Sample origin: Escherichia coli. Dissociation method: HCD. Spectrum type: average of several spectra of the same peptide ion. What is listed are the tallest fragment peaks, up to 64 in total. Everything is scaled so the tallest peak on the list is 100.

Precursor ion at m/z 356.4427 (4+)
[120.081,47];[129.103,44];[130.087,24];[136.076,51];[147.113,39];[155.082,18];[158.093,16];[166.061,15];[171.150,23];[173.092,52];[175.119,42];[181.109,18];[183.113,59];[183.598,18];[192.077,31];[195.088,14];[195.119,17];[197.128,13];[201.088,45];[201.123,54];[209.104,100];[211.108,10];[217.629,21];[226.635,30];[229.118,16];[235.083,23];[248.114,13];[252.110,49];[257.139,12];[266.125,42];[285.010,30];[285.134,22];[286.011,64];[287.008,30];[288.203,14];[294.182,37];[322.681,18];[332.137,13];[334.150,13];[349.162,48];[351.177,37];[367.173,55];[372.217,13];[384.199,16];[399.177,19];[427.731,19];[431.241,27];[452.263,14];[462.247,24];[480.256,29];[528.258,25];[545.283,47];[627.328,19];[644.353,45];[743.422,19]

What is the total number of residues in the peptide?
13 residues long.

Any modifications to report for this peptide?
No, none.

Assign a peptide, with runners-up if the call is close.
AHGTIAEVVNHFK
P(correct): 99%

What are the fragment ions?
120.08 imm(F) | 129.10 y1-H2O | 130.09 y1-NH3 | 147.11 y1 | 173.09 int(AE-CO) | 181.11 a2 | 195.09 int(HG) | 201.09 int(AE) | 201.12 int(EV-CO) | 209.10 b2 | 211.11 int(EV-H2O) | 229.12 int(EV) | 248.11 b3-H2O | 252.11 int(NH) | 257.14 int(HF-CO) | 266.13 b3 | 285.13 int(HF) | 294.18 y2 | 322.68 y5²⁺ | 349.16 b4-H2O | 351.18 int(VNH) | 367.17 b4 | 372.22 y6²⁺ | 399.18 int(NHF) | 427.73 y7-H2O²⁺ | 431.24 y3 | 452.26 a5 | 462.25 b5-H2O | 480.26 b5 | 528.26 y4-NH3 | 545.28 y4 | 627.33 y5-NH3 | 644.35 y5 | 743.42 y6

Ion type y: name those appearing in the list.
y1, y2, y3, y4, y5 and y6.